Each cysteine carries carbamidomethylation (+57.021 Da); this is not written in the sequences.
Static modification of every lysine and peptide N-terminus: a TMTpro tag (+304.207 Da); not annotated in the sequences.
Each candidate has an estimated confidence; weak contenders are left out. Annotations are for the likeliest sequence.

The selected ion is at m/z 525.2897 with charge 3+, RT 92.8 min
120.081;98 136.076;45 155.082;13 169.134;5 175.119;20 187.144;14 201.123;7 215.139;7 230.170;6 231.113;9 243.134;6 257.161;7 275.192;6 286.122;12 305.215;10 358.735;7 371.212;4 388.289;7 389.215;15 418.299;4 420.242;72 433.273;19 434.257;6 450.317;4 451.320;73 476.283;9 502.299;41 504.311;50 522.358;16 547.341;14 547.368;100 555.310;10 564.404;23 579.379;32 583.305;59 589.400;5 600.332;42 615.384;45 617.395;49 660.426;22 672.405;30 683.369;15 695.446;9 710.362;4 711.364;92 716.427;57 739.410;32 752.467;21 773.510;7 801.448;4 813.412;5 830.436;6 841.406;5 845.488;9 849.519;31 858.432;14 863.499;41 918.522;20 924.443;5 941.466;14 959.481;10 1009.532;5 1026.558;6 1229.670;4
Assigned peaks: 175.119 (y1+ +R), 389.215 (y3+ +DV), 502.299 (y4+ +L), 615.384 (y5+ +I), 716.427 (y6+ +T), 863.499 (y7+ +F), 420.242 (b1+ +D), 583.305 (b2+ +Y), 711.364 (b3+ +Q), 858.432 (b4+ +F), 959.481 (b5+ +T), 257.161 (y2-NH3+), 845.488 (y7-H2O+), 841.406 (b4-NH3+), 941.466 (b5-H2O+), 555.310 (a2+), 683.369 (a3+), 830.436 (a4+), 187.144 (internal TI-CO), 215.139 (internal TI), 120.081 (imm(F)), 136.076 (imm(Y)), 305.215 (tag ion)
Plausible peptides: {"DYQFTILDVR": "almost certain"}
Formula: C66[13C]7H113N15[15N]2O21
Mass error: +0.0 ppm
Intensity explained: 49%
Backbone bonds with an ion: 8 of 9
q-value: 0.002

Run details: The sample was taken from Rattus norvegicus. Conditions of this sample: material: hippocampus; time: young adult (8 weeks old at start); tmt mix: ethanol gavage and water gavage rats; fraction: 3. The sample was digested using trypsin. Measurements were performed with Q Exactive HF as the instrument.